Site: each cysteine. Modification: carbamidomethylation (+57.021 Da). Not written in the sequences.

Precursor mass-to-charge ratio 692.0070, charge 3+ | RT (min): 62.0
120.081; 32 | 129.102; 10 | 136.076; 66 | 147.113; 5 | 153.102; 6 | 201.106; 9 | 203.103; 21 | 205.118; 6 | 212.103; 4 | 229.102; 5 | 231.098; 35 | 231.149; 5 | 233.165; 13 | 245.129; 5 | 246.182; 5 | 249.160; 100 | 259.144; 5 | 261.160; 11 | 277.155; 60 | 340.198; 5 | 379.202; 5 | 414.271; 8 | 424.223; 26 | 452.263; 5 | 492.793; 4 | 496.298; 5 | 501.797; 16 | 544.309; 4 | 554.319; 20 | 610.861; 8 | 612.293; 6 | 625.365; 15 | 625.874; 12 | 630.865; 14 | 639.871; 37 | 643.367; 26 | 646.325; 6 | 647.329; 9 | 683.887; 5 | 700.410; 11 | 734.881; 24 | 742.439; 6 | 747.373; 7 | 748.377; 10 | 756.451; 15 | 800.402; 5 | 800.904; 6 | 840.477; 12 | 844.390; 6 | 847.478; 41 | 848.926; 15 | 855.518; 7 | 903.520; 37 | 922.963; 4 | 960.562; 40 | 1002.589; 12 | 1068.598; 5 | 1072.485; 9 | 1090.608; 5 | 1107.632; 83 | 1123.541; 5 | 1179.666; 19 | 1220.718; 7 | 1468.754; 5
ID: TEFPMPNFDRVDPNPAVK
Probability correct: 0.90
PTMs: none | Explained intensity: 18% | Bonds covered: 8 of 17 | Neutral mass: 2072.999 Da | Order not shown by the fragments: T1-E2, P6-D12, P13-N14, P15-A16
Ion assignments: {"120.081": "imm F", "129.102": "y1-H2O+", "147.113": "y1+", "203.103": "a2+", "231.098": "b2+", "246.182": "y2+", "414.271": "y4+", "625.365": "y6+", "734.881": "y13++", "800.402": "y14++", "800.904": "y14++ iso1", "848.926": "y15++", "1468.754": "y13+"}

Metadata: The proteins underwent trypsin digestion. Instrument = Orbitrap Exploris 480; fragmentation = HCD.